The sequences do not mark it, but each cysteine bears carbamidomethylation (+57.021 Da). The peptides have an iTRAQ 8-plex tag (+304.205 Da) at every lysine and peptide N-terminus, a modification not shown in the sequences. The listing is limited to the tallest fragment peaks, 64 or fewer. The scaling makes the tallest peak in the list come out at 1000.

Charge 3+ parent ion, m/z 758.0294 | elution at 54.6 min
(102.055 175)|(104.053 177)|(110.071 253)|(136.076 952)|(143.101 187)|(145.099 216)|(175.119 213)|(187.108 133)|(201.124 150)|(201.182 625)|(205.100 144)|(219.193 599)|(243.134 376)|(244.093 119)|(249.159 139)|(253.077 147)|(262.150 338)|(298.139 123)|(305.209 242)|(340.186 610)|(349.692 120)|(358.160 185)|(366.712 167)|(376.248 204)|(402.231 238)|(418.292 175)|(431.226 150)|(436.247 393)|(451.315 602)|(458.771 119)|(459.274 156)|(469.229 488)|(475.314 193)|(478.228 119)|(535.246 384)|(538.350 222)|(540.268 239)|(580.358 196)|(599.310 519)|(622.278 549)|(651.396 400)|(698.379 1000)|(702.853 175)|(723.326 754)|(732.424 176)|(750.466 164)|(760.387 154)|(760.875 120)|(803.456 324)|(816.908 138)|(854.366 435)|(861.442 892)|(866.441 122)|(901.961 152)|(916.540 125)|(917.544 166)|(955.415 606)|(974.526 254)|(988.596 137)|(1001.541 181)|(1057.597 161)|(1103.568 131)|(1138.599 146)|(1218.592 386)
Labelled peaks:
* 175.119 = y1 +R
* 262.150 = y2 +S
* 478.228 = y4 +SE
* 535.246 = y5 +G
* 622.278 = y6 +S
* 723.326 = y7 +T
* 854.366 = y8 +M
* 955.415 = y9 +T
* 861.442 = b4
* 974.526 = b5 +I
* 1103.568 = b6 +E
* 1218.592 = b7 +D
* 358.160 = int(IED)
* 102.055 = E immonium
* 104.053 = M immonium
* 136.076 = Y immonium
Proposed peptides:
1) M(ox)YVFIEDVTMTSGSESR - 99%
Elemental formula: C90[13C]7H154N23[15N]O34S2
Mass error: -1.9 ppm
Explained intensity: 35%
Cleavages seen: 12 of 16
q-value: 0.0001
Peptide ends: one end was not made by the enzyme
Order not shown by the fragments: M1-F4, S14-E15

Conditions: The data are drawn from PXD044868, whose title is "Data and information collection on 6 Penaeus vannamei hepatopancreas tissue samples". The sample originates from Penaeus vannamei. Experimental condition: material: hepatopancreas; treatment: white spot syndrome virus infection; time: 12 h post infection. Enzyme: trypsin. Acquisition was done on Q Exactive HF.